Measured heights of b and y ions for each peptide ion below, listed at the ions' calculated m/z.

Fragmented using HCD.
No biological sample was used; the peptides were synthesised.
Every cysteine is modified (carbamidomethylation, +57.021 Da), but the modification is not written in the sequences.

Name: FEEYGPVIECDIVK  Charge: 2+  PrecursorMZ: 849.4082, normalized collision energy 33
> 277.12 100 <b2>
> 1129.59 90 <y10>
> 1072.57 66 <y9>
> 876.45 52 <y7>
> 406.16 52 <b3>
> 763.37 48 <y6>
> 1292.66 35 <y11>
> 634.32 25 <y5>
> 147.11 20 <y1>
> 1421.70 15 <y12>
> 488.26 12 <y8++>
> 975.52 11 <y8>
> 536.79 11 <y9++>
> 246.18 9 <y2>
> 474.29 7 <y4>
> 359.27 5 <y3>
> 565.30 3 <y10++>
> 569.22 2 <b4>
> 626.25 2 <b5>
> 646.83 2 <y11++>

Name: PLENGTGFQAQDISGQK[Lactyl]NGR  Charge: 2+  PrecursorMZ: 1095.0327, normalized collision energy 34
> 175.12 100 <y1>
> 1245.62 69 <y11>
> 818.41 66 <y7>
> 931.50 62 <y8>
> 731.38 45 <y6>
> 211.14 39 <b2>
> 1174.58 37 <y10>
> 1046.51 36 <y19++>
> 1046.52 36 <y9>
> 1577.77 36 <y14>
> 1373.68 35 <y12>
> 340.19 30 <b3>
> 232.14 20 <y2>

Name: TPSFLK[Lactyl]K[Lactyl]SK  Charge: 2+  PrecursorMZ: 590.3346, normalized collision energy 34
> 981.56 100 <y7>
> 539.81 79 <y8++>
> 147.11 75 <y1>
> 747.46 70 <y5>
> 634.38 68 <y4>
> 894.53 68 <y6>
> 434.26 40 <y3>
> 199.11 37 <b2>
> 286.14 14 <b3>
> 1078.61 13 <y8>
> 546.29 12 <b5>
> 234.14 11 <y2>
> 433.21 8 <b4>

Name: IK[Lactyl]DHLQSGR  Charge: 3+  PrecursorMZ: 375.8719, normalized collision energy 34
> 175.12 100 <y1>
> 560.32 44 <y5>
> 447.23 38 <y4>
> 319.17 34 <y3>
> 349.19 20 <y6++>
> 697.37 15 <y6>
> 506.76 14 <y8++>
> 812.40 11 <y7>
> 566.29 10 <b4>
> 406.70 9 <y7++>
> 232.14 6 <y2>
> 340.19 4 <b5++>

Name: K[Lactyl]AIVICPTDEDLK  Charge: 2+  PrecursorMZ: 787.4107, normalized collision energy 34
> 385.24 100 <b3>
> 272.16 80 <b2>
> 817.39 61 <y7>
> 484.31 17 <b4>
> 504.27 10 <y4>
> 260.20 9 <y2>
> 619.29 7 <y5>
> 375.22 5 <y3>
> 147.11 5 <y1>
> 720.34 4 <y6>
> 597.40 2 <b5>

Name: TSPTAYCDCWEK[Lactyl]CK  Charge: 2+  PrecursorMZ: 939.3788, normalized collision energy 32
> 147.11 100 <y1>
> 1592.62 76 <y11>
> 1371.50 62 <b11>
> 189.09 22 <b2>
> 387.19 20 <b4>
> 1097.44 19 <y7>
> 458.22 15 <b5>
> 286.14 11 <b3>
> 307.14 10 <y2>
> 621.29 7 <b6>
> 507.26 5 <y3>

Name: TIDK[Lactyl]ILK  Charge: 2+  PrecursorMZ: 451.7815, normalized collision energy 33
> 215.14 100 <b2>
> 147.11 71 <y1>
> 260.20 51 <y2>
> 373.28 30 <y3>
> 530.28 16 <b4>
> 573.40 12 <y4>
> 322.19 8 <b5++>
> 688.42 7 <y5>
> 643.37 5 <b5>
> 801.51 4 <y6>

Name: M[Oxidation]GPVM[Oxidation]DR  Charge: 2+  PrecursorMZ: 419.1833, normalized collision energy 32
> 317.15 100 <y5++>
> 633.30 73 <y5>
> 437.18 60 <y3>
> 690.32 46 <y6>
> 205.06 37 <b2>
> 536.25 37 <y4>
> 175.12 30 <y1>
> 290.15 22 <y2>
> 345.67 11 <y6++>
> 302.12 3 <b3>
> 401.19 2 <b4>
> 548.22 2 <b5>
> 663.25 2 <b6>
> 268.63 1 <y4++>

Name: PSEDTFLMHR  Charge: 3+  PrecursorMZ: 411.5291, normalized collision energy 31
> 443.22 100 <y3>
> 175.12 78 <y1>
> 556.30 65 <y4>
> 312.18 52 <y2>
> 429.16 30 <b4>
> 530.21 25 <b5>
> 314.13 15 <b3>
> 677.28 15 <b6>
> 185.09 14 <b2>
> 222.11 13 <y3++>
> 919.45 12 <y7>
> 703.37 12 <y5>
> 278.65 8 <y4++>
> 804.42 8 <y6>
> 524.75 7 <y8++>
> 156.59 7 <y2++>
> 460.23 6 <y7++>
> 568.26 5 <y9++>
> 1058.46 1 <b9>
> 790.36 1 <b7>
> 1048.49 1 <y8>

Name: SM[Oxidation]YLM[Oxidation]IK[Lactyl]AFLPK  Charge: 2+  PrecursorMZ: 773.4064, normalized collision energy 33
> 244.17 100 <y2>
> 235.07 73 <b2>
> 147.11 60 <y1>
> 398.14 48 <b3>
> 1035.59 25 <y8>
> 888.56 20 <y7>
> 357.25 20 <y3>
> 775.47 18 <y6>
> 504.32 14 <y4>
> 511.22 13 <b4>
> 1311.74 13 <y10>
> 575.36 10 <y5>

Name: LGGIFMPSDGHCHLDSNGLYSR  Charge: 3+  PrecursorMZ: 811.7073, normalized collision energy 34
> 907.90 100 <y16++>
> 228.13 46 <b3>
> 175.12 44 <y1>
> 796.39 31 <y7>
> 758.34 24 <y13++>
> 973.42 22 <y17++>
> 1321.60 22 <y11>
> 1161.56 22 <y10>
> 1046.95 19 <y18++>
> 911.42 19 <y8>
> 1024.51 16 <y9>
> 171.11 14 <b2>
> 859.37 12 <y15++>
> 341.22 8 <b4>
> 262.15 7 <y2>
> 729.83 7 <y12++>
> 815.85 6 <y14++>
> 425.21 6 <y3>
> 488.29 5 <b5>
> 661.30 5 <y11++>
> 1515.68 4 <y13>
> 595.32 4 <y5>
> 1814.79 4 <y16>
> 709.36 3 <y6>
> 298.16 2 <y5++>

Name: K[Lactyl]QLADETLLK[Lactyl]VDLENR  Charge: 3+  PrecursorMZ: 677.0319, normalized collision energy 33
> 175.12 100 <y1>
> 745.38 35 <y6>
> 646.32 32 <y5>
> 945.50 22 <y7>
> 531.29 18 <y4>
> 1058.58 14 <y8>
> 858.42 9 <b7>
> 329.18 6 <b2>
> 971.50 6 <b8>
> 442.27 5 <b3>
> 289.16 5 <y2>
> 418.20 4 <y3>
> 757.37 3 <b6>
> 1084.59 3 <b9>
> 513.30 3 <b4>
> 628.33 2 <b5>
> 473.25 2 <y7++>

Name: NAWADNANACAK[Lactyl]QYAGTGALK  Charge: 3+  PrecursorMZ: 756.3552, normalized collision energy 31
> 147.11 100 <y1>
> 780.43 76 <y8>
> 908.48 74 <y9>
> 617.36 66 <y7>
> 186.09 64 <b2>
> 372.17 54 <b3>
> 546.32 47 <y6>
> 743.31 32 <b7>
> 672.27 32 <b6>
> 260.20 28 <y2>
> 1108.60 26 <y10>
> 388.26 22 <y4>
> 489.30 19 <y5>
> 912.93 17 <y17++>
> 443.20 13 <b4>
> 331.23 13 <y3>
> 558.23 12 <b5>
> 554.80 12 <y10++>
> 928.39 10 <b9>
> 1179.64 9 <y11>
> 390.72 6 <y8++>
> 857.35 4 <b8>
> 705.86 3 <y13++>
> 762.88 1 <y14++>